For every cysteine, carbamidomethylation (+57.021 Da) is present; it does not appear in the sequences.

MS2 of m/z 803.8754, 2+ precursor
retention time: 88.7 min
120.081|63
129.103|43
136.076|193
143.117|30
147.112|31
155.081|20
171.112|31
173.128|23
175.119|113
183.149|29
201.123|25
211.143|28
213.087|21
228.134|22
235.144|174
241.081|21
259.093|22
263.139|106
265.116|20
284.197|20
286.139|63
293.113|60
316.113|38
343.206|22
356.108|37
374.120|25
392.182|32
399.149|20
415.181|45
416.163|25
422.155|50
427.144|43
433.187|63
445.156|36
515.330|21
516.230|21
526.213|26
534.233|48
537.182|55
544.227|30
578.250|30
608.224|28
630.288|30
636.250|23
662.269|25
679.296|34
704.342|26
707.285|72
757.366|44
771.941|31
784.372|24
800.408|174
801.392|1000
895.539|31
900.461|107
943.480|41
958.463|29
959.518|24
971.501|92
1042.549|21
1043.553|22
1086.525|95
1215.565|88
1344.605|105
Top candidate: no reliable match

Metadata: Species of origin: Mus musculus. Experimental condition: genotype: wild type. The proteins had been digested by trypsin. The instrument in this experiment was Q Exactive Plus; ions were fragmented by HCD.